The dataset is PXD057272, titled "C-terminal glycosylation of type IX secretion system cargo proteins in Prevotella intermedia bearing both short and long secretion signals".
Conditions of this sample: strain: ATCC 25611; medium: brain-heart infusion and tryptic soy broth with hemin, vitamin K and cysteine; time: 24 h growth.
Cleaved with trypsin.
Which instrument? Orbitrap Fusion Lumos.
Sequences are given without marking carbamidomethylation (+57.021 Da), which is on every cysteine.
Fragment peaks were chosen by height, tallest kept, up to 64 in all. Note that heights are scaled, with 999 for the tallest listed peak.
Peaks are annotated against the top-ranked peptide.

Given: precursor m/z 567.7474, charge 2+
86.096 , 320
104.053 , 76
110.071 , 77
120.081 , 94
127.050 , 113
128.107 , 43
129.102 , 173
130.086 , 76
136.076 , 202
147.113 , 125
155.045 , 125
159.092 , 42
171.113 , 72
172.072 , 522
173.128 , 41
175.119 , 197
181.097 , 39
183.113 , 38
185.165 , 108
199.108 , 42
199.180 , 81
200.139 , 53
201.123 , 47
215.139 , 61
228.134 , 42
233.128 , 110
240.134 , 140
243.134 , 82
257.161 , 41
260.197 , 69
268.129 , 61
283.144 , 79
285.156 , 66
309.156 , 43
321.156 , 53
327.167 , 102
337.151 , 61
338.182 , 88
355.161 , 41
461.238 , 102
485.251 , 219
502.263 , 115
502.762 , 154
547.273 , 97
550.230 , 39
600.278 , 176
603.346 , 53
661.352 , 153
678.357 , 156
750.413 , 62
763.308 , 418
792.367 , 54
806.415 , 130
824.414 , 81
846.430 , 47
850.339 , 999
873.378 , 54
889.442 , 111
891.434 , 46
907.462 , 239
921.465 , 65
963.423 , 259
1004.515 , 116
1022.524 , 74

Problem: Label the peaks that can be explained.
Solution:
* 850.339 = y6
* 172.072 = b2
* 763.308 = y5
* 86.096 = imm L/I
* 963.423 = y7
* 485.251 = y3
* 136.076 = imm Y
* 175.119 = y1
* 600.278 = y4
* 155.045 = b2-NH3
* 120.081 = imm F
* 338.182 = y2
* 104.053 = imm M
* 285.156 = b3
* 268.129 = b3-NH3
* 321.156 = y2-NH3
* 200.139 = int(NL-CO)
* 201.123 = int(LS)
* 228.134 = int(NL)
* 257.161 = a3
* 173.128 = int(LS-CO)
* 355.161 = b4-NH3
* 183.113 = int(LS-H2O)

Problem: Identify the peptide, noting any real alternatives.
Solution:
1) GNLSM(diox)DFYR - 0.90

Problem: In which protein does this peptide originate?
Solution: GLPGLI family protein (CTM50_03300, A0A2D3N9R3), residues 107 to 115 (other genes whose proteins hold it: 15).

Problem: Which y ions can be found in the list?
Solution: y1, y2, y3, y4, y5, y6 and y7.

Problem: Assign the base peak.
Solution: m/z 850.339 is labelled y6, which refers to the last 6 residues (SMDFYR), charge 1+.